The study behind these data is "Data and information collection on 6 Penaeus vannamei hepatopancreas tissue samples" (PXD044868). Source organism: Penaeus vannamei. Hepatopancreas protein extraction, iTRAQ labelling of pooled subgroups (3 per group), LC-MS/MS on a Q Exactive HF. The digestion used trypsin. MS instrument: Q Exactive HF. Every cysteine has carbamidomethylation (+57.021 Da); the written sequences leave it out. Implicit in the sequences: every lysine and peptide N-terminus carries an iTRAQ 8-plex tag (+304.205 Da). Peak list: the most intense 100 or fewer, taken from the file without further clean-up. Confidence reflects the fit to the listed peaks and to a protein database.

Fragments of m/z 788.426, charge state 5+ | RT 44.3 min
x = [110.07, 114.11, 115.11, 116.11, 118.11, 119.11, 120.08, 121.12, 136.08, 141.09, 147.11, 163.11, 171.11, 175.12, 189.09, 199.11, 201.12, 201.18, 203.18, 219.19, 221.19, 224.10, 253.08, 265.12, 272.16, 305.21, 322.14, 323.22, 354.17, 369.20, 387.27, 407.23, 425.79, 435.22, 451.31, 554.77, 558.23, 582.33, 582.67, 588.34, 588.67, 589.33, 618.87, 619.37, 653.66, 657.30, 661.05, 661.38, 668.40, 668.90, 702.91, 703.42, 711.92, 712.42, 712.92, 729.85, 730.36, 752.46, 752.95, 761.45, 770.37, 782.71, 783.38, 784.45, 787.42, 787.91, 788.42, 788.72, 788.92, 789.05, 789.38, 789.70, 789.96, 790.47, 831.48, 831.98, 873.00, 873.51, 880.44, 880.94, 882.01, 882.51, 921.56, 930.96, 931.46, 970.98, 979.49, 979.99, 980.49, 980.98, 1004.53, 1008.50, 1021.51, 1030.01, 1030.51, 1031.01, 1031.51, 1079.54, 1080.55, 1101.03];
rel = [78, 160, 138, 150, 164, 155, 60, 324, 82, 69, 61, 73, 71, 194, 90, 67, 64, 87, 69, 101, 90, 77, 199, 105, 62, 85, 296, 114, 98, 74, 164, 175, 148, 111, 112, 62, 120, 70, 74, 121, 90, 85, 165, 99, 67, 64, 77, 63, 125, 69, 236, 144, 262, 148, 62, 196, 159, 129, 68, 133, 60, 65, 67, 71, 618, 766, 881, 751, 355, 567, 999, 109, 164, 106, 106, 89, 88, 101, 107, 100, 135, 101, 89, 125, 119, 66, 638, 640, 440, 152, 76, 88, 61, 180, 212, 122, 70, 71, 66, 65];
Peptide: KLPSSDVSVGTTVTPTGWGRPSDSASGISDVLR
Conf.: 99%
Modifications: only the fixed ones
Formula: C156[13C]14H281N47[15N]2O57
Calculated mass: 3937.1006 Da
Intensity explained: 47%
Bonds covered: 14 of 32
Assignments: 175.12 -> y1; 387.27 -> y3; 589.33 -> y5; 1004.53 -> y10; 880.44 -> y17 2+; 930.96 -> y18 2+; 979.49 -> y19 2+; 1030.01 -> y20 2+; 1079.54 -> y21 2+; 425.79 -> b2 2+; 618.87 -> b6 2+; 668.40 -> b7 2+; 711.92 -> b8 2+; 761.45 -> b9 2+; 970.98 -> y19-NH3 2+; 1021.51 -> y20-NH3 2+; 702.91 -> b8-H2O 2+; 752.46 -> b9-H2O 2+; 752.95 -> b9-NH3 2+; 831.48 -> b11-H2O 2+; 882.01 -> b12-H2O 2+; 788.42 -> precursor 5+; 114.11 -> reporter ion; 115.11 -> reporter ion; 116.11 -> reporter ion; 118.11 -> reporter ion; 119.11 -> reporter ion; 121.12 -> reporter ion; 619.37 -> b6 2+ M+1; 668.90 -> b7 2+ M+1; 703.42 -> b8-H2O 2+ M+1; 712.42 -> b8 2+ M+1; 712.92 -> b8 2+ M+2; 831.98 -> b11-H2O 2+ M+1; 880.94 -> y17 2+ M+1; 882.51 -> b12-H2O 2+ M+1; 931.46 -> y18 2+ M+1; 979.99 -> y19 2+ M+1; 980.49 -> y19 2+ M+2; 980.98 -> y19 2+ M+3; 1030.51 -> y20 2+ M+1; 1031.01 -> y20 2+ M+2; 1031.51 -> y20 2+ M+3